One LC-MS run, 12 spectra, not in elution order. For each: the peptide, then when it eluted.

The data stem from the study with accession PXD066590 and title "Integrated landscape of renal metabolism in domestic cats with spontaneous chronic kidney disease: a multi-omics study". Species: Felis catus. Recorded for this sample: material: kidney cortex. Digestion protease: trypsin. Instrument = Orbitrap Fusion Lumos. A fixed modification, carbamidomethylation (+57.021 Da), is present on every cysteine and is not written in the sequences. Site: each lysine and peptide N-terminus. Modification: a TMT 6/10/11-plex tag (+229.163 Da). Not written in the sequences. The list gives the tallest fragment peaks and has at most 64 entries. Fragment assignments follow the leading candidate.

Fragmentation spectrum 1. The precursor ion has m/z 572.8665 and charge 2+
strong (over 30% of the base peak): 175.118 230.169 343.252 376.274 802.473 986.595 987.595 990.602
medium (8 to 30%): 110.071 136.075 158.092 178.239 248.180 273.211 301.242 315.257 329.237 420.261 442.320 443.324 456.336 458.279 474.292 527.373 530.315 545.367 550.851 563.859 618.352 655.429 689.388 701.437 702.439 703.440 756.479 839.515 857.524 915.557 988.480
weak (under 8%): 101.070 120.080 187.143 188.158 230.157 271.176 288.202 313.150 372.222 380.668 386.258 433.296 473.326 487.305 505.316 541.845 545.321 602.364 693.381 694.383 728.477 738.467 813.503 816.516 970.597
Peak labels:
  101.070 Imm-Q
  158.092 y1-NH3
  175.118 y1
  230.169 cleaved tag
  271.176 y2-NH3
  288.202 y2
  315.257 a1
  343.252 b1
  372.222 y3-NH3
  456.336 b2
  527.373 b3
  563.859 parent-H2O^2
  618.352 y5
  655.429 b4
  689.388 y6
  738.467 b5-H2O
  756.479 b5
  802.473 y7
  839.515 b6-H2O
  857.524 b6
  970.597 b7
Top candidate: LLAQTTLR, 99%
RT (min): 64.9

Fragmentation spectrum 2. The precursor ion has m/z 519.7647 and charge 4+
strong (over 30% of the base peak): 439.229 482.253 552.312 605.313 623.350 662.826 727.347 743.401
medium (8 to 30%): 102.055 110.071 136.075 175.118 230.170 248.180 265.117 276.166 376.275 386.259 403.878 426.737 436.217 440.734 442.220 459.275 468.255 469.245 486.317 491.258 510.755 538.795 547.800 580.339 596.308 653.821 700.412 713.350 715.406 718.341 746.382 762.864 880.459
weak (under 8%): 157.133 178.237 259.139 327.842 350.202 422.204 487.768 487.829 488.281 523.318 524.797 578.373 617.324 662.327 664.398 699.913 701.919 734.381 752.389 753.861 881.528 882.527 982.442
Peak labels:
  102.055 Imm-E
  110.071 Imm-H
  136.075 Imm-Y
  175.118 y1
  230.170 cleaved tag
  259.139 y2-NH3
  265.117 YT internal
  276.166 y2
  327.842 b7^3
  386.259 b2
  403.878 b9^3
  422.204 y3-NH3
  439.229 y3
  440.734 b6^2
  442.220 b10^3
  482.253 b7-H2O^2
  491.258 b7^2
  523.318 b3
  538.795 b8-H2O^2
  547.800 b8^2
  552.312 y4
  580.339 b4
  596.308 b9-H2O^2
  605.313 b9^2
  623.350 y5
  653.821 b10-H2O^2
  662.826 b10^2
  715.406 a5
  718.341 b11-H2O^2
  727.347 b11^2
  734.381 y6-H2O
  743.401 b5
  752.389 y6
  753.861 b12-H2O^2
  762.864 b12^2
  880.459 b6
  982.442 y8
Top candidate: VGHGYHTLDDEALYTR, 99%
RT (min): 38.6

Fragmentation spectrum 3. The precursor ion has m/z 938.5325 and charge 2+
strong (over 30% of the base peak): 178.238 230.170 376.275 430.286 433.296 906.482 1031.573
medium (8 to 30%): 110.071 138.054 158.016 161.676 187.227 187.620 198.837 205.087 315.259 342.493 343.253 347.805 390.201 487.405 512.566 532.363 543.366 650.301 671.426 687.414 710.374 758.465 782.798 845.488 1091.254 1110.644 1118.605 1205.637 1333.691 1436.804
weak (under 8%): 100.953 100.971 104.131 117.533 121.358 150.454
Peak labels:
  230.170 cleaved tag
  315.259 a1
  343.253 b1
  376.275 y1
  430.286 b2
  433.296 y2
  532.363 y3
  543.366 b3
  671.426 b4
  758.465 b5
  845.488 b6
  1031.573 y7
  1118.605 y8
  1205.637 y9
  1333.691 y10
Top candidate: LSIQSSPECIVGK, 99%
RT (min): 112.4

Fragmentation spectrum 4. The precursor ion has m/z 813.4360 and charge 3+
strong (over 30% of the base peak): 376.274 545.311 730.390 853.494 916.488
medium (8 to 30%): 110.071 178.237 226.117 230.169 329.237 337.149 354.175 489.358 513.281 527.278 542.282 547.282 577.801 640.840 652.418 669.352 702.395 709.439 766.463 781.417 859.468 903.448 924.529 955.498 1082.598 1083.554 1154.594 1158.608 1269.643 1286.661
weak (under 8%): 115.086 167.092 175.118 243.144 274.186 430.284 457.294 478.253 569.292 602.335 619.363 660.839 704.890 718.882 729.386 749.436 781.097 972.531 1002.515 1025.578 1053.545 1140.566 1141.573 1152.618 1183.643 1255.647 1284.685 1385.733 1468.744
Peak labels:
  110.071 Imm-H
  175.118 y1
  230.169 cleaved tag
  274.186 y2
  329.237 b1
  457.294 b2
  527.278 b8^2
  547.282 y5
  640.840 b10^2
  660.839 b11-NH3^2
  669.352 b11^2
  718.882 b12^2
  859.468 b6
  903.448 y8
  916.488 b7
  1002.515 y9
  1053.545 b8
  1141.573 y11-NH3
  1152.618 b9
  1158.608 y11
  1269.643 y12-NH3
  1286.661 y12
  1385.733 y13
Top candidate: VQVSSEGHVQGVVLQDGSEVR, 99%
RT (min): 61.6

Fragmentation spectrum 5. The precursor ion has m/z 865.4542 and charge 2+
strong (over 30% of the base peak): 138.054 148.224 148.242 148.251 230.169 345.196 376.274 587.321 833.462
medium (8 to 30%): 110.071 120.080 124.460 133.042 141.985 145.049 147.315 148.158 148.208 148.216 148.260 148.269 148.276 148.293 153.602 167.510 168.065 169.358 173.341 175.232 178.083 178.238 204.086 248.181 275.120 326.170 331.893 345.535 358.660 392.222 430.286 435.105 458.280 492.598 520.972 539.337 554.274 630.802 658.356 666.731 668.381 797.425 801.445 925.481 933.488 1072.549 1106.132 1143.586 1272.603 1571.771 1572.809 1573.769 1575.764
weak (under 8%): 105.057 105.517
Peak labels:
  120.080 Imm-F
  230.169 cleaved tag
  345.196 b1
  376.274 y1
  430.286 a2
  458.280 b2
  539.337 y2
  587.321 b3
  658.356 b4
  668.381 y3
  797.425 y4
  925.481 y5
  933.488 b6
  1072.549 y6
  1143.586 y7
Top candidate: DIEAFQEEYK, 99%
RT (min): 106.1

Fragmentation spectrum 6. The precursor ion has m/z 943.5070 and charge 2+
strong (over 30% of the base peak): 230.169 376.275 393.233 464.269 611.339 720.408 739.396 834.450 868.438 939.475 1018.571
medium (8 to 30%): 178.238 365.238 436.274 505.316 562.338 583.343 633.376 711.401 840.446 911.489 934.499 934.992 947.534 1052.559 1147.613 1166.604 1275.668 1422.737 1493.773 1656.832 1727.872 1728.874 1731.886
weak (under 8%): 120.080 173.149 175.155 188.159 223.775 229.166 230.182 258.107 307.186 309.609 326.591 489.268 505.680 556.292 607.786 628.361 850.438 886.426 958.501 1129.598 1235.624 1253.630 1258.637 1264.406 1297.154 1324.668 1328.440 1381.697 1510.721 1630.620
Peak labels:
  120.080 Imm-F
  230.169 cleaved tag
  258.107 QE internal
  365.238 a1
  376.275 y1
  393.233 b1
  436.274 a2
  464.269 b2
  505.316 y2
  562.338 y3
  583.343 a3
  611.339 b3
  633.376 y4
  711.401 a4
  720.408 y5
  739.396 b4
  834.450 y6
  840.446 a5
  868.438 b5
  934.499 parent-H2O^2
  934.992 parent-NH3^2
  939.475 b6
  947.534 y7
  1018.571 y8
  1052.559 b7
  1129.598 y9-H2O
  1147.613 y9
  1166.604 b8
  1235.624 b9-H2O
  1253.630 b9
  1258.637 y10-NH3
  1275.668 y10
  1324.668 b10
  1381.697 b11
  1422.737 y11
  1493.773 y12
  1510.721 b12
Top candidate: YAFQEALNSAGEK, 99%
RT (min): 110.9

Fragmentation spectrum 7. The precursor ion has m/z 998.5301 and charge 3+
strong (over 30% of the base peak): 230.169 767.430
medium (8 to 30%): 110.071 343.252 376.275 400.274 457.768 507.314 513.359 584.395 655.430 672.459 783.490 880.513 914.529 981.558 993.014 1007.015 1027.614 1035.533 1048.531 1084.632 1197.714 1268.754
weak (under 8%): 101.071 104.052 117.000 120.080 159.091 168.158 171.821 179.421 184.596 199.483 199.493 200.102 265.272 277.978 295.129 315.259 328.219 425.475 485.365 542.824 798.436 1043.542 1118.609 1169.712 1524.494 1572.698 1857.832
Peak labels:
  101.071 Imm-Q
  104.052 Imm-M
  110.071 Imm-H
  120.080 Imm-F
  200.102 AQ internal
  230.169 cleaved tag
  315.259 a1
  343.252 b1
  376.275 y1
  400.274 b2
  485.365 a3
  507.314 y2
  513.359 b3
  584.395 b4
  655.430 b5
  767.430 y4
  783.490 b6
  880.513 y5
  914.529 b7
  981.558 y6
  1007.015 b17^2
  1027.614 b8
  1048.531 b18-H2O^2
  1084.632 b9
  1118.609 y7
  1197.714 b10
  1268.754 b11
Top candidate: IGIAAQMLGLAQGCFDHTIPYMK, 99%
RT (min): 155.8

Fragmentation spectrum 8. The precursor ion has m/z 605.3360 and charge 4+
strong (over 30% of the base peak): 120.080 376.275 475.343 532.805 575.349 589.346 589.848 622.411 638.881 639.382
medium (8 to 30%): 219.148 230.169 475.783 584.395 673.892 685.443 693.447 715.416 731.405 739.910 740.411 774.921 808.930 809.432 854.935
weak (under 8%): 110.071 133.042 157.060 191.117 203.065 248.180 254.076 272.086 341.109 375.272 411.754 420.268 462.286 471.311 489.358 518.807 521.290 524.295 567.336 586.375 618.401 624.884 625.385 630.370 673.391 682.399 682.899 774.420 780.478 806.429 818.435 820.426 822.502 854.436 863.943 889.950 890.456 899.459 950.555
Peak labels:
  110.071 Imm-H
  120.080 Imm-F
  133.042 Imm-C(cam)
  203.065 SD internal
  230.169 cleaved tag
  376.275 y1
  411.754 b6^2
  471.311 b3
  475.343 y2
  475.783 b7^2
  524.295 b8-NH3^2
  532.805 b8^2
  584.395 b4
  589.346 b9^2
  589.848 b9^2 isotope
  622.411 y3
  630.370 b10-NH3^2
  638.881 b10^2
  639.382 b10^2 isotope
  673.391 b11-H2O^2
  682.399 b11^2
  682.899 b11^2 isotope
  685.443 b5
  693.447 y4
  739.910 b12^2
  740.411 b12^2 isotope
  780.478 y5
  822.502 b6
  854.436 b14-H2O^2
  854.935 b14-NH3^2
  889.950 b15-H2O^2
  890.456 b15-H2O^2 isotope
  950.555 b7
Top candidate: GALITHQNIVSDCSAFVK, 99%
RT (min): 102.4

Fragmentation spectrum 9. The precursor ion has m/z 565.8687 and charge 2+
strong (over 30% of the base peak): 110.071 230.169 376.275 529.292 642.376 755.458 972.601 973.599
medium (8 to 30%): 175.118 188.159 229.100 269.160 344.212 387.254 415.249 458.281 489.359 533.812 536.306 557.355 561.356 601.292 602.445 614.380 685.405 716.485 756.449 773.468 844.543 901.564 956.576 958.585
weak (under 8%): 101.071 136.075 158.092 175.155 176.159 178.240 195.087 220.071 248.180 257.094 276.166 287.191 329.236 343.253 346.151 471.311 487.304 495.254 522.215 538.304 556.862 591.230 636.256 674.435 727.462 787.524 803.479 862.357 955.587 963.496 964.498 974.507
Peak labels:
  230.169 cleaved tag
  287.191 b1
  344.212 b2
  376.275 y1
  387.254 a3
  415.249 b3
  489.359 y2
  529.292 b4
  556.862 parent-H2O^2
  557.355 parent-NH3^2
  602.445 y3
  614.380 a5
  642.376 b5
  716.485 y4
  727.462 a6
  755.458 b6
  787.524 y5
  844.543 y6
Top candidate: GGANLIK, 99%
RT (min): 38.9

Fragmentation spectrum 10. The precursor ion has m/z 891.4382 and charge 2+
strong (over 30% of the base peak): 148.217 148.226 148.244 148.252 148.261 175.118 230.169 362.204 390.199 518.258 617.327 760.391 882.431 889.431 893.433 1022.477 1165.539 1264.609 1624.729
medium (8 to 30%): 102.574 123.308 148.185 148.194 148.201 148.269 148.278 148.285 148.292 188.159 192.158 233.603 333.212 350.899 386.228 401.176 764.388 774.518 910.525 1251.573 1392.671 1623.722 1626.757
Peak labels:
  175.118 y1
  230.169 cleaved tag
  362.204 a1
  390.199 b1
  401.176 y4-NH3
  518.258 b2
  617.327 b3
  760.391 y7
  764.388 b4
  882.431 parent-H2O^2
  889.431 y8
  893.433 b5
  1022.477 b6
  1165.539 y10
  1251.573 b8
  1264.609 y11
  1392.671 y12
Top candidate: CQVFEETQIGGER, 99%
RT (min): 66.4

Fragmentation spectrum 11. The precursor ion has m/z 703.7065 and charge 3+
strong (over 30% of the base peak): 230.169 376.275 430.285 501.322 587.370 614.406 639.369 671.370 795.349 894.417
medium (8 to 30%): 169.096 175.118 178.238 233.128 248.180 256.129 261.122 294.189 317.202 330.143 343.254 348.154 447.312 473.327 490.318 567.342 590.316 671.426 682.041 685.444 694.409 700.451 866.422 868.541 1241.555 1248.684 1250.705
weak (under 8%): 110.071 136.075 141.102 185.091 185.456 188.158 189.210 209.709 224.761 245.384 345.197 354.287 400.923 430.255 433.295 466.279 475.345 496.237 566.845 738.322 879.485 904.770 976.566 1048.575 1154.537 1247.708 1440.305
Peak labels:
  136.075 Imm-Y
  230.169 cleaved tag
  256.129 SPA internal
  294.189 y3^2
  317.202 b1
  330.143 PYS-H2O internal
  348.154 PYS internal
  376.275 y1
  490.318 y2
  587.370 y3
  700.451 y4
  738.322 b5
  795.349 b6
  866.422 a7
  868.541 y6
  894.417 b7
  1154.537 b9
  1241.555 b10
Top candidate: SSCSSGVPYSPAIPNK, 99%
RT (min): 77.8

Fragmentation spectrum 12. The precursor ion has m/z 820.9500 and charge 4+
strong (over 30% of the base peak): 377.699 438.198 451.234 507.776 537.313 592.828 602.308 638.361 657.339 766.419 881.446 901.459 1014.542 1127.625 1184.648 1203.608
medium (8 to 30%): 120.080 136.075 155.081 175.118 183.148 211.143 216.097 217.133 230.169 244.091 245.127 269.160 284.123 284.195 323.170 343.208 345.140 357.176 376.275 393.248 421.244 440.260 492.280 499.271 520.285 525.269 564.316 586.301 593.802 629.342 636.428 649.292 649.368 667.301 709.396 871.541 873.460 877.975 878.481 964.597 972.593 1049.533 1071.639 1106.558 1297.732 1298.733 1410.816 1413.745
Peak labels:
  120.080 Imm-F
  155.081 PG internal
  175.118 y1
  183.148 LP-CO internal
  211.143 LP internal
  216.097 TN internal
  217.133 PF-CO internal
  230.169 cleaved tag
  244.091 NE internal
  245.127 PF internal
  269.160 y5^2
  284.123 PAD internal
  284.195 LLG internal
  323.170 PGPA internal
  343.208 y3
  345.140 TNE internal
  357.176 NEL internal
  438.198 PGPAD internal
  440.260 y4
  499.271 b3
  520.285 y5-NH3
  525.269 y11^2
  537.313 y5
  586.301 b4
  602.308 y13^2
  629.342 a5
  638.361 y6
  657.339 b5
  709.396 y7
  766.419 y8
  873.460 a7
  881.446 y9
  901.459 b7
  1014.542 b8
  1049.533 y11
  1106.558 y12
  1127.625 b9
  1184.648 b10
  1203.608 y13
  1297.732 b11
  1298.733 b11 isotope
  1410.816 b12
  1413.745 y15
Top candidate: GPDSAPFLLGLLTNELPLPGPADGATPPPAR, 99%
RT (min): 167.0